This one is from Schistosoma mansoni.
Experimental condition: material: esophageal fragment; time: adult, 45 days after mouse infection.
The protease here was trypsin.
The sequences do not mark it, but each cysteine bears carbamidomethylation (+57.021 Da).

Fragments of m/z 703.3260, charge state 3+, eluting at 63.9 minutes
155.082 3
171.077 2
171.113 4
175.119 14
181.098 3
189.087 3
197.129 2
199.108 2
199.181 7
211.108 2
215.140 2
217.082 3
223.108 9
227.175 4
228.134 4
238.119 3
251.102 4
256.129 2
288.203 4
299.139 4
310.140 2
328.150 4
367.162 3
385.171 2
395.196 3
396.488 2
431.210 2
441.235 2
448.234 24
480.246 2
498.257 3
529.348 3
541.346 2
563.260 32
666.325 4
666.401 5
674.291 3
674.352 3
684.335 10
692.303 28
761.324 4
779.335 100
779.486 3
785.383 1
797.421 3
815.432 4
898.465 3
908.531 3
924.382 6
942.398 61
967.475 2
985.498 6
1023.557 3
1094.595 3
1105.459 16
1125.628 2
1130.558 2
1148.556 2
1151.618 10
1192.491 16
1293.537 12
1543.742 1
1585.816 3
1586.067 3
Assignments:
mz,ion
175.119,y1 +R
288.203,y2 +I
448.234,y3 +C
563.260,y4 +D
692.303,y5 +E
779.335,y6 +S
942.398,y7 +Y
1105.459,y8 +Y
1192.491,y9 +S
1293.537,y10 +T
171.113,b2 +LG
815.432,b8
431.210,y3-17
674.291,y5-18
761.324,y6-18
924.382,y7-18
684.335,b7-18
797.421,b8-18
898.465,b9-18
985.498,b10-18
1148.556,b11-18
155.082,internal GP
171.077,internal TS-18
181.098,internal PT-18
189.087,internal TS
197.129,internal IT-18
199.108,internal PT
215.140,internal IT
217.082,internal SE
223.108,internal SY-28
238.119,internal GPT-18
251.102,internal SY
256.129,internal GPT
310.140,internal PTE-18
328.150,internal PTE
385.171,internal GPTE
441.235,internal PTEI
Leading candidate: LGFGPTEITSYYSEDCIR (confidence 98%)
Calculated mass: 2106.9568 Da; Precursor mass error: -0.3 ppm; Explained intensity: 82%; Bonds covered: 11 of 17; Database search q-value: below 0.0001; Source protein: Dipeptidyl peptidase 3 (G4VG40); Protein positions: 158-175; Protein's organism: Schistosoma mansoni; Observed mass: 2106.956 Da
Likely interfering peptide: IIVQLDNYGADELHQIIR/3 at m/z 704.05, with b2 227.175, y4 529.348, y5 666.401, y6 779.486, y7 908.531, y8 1023.557, y9 1094.595, y10 1151.618, y13 1543.742